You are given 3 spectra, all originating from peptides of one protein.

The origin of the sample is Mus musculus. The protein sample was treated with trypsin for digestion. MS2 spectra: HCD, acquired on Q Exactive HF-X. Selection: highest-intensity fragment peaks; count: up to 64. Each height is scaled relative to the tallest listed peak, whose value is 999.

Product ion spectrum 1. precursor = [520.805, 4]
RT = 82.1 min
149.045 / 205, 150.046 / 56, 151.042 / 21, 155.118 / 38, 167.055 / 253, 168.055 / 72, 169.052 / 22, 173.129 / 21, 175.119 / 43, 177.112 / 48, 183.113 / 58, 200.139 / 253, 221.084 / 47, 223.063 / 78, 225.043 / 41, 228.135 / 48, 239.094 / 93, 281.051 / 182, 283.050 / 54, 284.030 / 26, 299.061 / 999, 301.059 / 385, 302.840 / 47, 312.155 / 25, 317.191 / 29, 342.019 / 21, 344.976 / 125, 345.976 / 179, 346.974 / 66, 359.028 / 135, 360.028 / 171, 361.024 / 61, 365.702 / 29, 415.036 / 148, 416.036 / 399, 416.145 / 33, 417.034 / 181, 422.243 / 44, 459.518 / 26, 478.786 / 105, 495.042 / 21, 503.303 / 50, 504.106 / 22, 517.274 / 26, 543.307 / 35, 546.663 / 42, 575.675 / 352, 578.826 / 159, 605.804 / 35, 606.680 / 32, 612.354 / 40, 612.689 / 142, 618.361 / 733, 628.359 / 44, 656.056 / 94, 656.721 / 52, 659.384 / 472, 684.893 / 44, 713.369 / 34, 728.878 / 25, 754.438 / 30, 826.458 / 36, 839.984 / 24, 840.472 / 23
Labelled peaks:
y(1)	175.119
a(2)	200.139
b(2)	228.135
y(3)	317.191
y(7) 2+	365.702
y(8) 2+	422.243
y(9) 2+	478.786
y(5)	517.274
y(10) 2+	543.307
y(15) 3+	546.663
y(16) 3+	575.675
y(11) 2+	578.826
b(17) 3+	612.354
y(17) 3+	618.361
y(12) 2+	628.359
y(18) 3+	656.056
y(7)-NH3	713.369
y(14)-NH3 2+	754.438
y(8)-NH3	826.458
Matches:
- NLQSLRLVAELLGRAEAAR [0.99]

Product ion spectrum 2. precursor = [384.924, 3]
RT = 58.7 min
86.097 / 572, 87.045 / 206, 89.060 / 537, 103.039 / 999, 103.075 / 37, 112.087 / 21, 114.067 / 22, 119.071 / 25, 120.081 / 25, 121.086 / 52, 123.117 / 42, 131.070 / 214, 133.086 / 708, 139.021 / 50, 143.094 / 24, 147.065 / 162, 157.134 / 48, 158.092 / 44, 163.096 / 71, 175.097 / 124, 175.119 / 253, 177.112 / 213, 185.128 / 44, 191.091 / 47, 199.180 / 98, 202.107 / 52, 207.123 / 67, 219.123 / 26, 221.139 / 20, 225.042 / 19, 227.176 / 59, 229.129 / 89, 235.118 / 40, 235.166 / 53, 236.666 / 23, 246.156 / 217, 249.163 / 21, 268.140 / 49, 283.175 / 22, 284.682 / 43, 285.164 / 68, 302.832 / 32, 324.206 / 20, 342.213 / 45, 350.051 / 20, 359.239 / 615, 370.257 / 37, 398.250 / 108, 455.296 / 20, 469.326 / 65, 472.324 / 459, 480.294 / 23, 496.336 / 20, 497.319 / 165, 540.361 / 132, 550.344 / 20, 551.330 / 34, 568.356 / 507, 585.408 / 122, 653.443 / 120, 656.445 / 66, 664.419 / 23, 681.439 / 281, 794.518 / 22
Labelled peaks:
immonium L/I	86.097
immonium R-NH3	112.087
internal AL-CO	157.134
y(1)-NH3	158.092
y(1)	175.119
internal AL	185.128
internal LL-CO	199.180
internal LL	227.176
y(2)-NH3	229.129
y(4) 2+	236.666
y(2)	246.156
b(4) 2+	249.163
b(2)-NH3	268.140
b(5) 2+	284.682
b(2)	285.164
y(3)-NH3	342.213
y(3)	359.239
a(3)	370.257
b(3)	398.250
y(4)-NH3	455.296
a(4)	469.326
y(4)	472.324
b(4)-NH3	480.294
b(4)	497.319
a(5)	540.361
b(5)-H2O	550.344
b(5)-NH3	551.330
b(5)	568.356
y(5)	585.408
a(6)	653.443
y(6)	656.445
b(6)-NH3	664.419
b(6)	681.439
b(7)	794.518
Matches:
- QRLVALLLAR [0.99]

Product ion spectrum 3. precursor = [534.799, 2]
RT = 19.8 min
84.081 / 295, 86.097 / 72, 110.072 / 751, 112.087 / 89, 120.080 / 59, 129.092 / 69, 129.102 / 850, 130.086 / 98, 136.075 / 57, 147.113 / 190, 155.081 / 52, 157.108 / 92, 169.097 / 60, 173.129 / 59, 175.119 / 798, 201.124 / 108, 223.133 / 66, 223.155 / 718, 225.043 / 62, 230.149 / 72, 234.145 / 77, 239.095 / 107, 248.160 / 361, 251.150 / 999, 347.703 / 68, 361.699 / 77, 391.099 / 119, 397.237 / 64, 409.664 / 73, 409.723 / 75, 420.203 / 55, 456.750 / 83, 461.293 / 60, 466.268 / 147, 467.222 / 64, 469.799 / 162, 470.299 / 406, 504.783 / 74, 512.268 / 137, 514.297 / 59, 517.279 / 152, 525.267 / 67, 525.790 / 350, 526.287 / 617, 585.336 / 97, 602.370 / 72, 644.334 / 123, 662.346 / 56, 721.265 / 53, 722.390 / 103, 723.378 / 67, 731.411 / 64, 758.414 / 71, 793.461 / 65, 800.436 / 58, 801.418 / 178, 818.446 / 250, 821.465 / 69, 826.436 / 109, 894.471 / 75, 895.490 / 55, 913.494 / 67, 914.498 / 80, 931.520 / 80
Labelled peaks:
immonium L/I	86.097
immonium H	110.072
immonium R-NH3	112.087
y(1)-H2O	157.108
internal LS-CO	173.129
y(1)	175.119
internal LS	201.124
a(2)	223.155
b(2)	251.150
y(7) 2+	409.723
y(8) 2+	466.268
b(4)	467.222
y(4)-NH3	514.297
precursor-H2O 2+	525.790
precursor-NH3 2+	526.287
y(5)-NH3	585.336
y(5)	602.370
y(6)	731.411
y(7)-H2O	800.436
y(7)-NH3	801.418
y(7)	818.446
b(8)	894.471
y(8)-NH3	914.498
y(8)	931.520
Matches:
- HLSEASIRR [0.99]

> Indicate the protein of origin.
A-kinase anchoring protein 17A (Akap17a, A0AAA9WW07).

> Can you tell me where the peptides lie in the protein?
HLSEASIRR (318-326), NLQSLRLVAELLGRAEAAR (425-443), QRLVALLLAR (492-501).

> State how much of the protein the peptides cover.
38/717 residues (5%).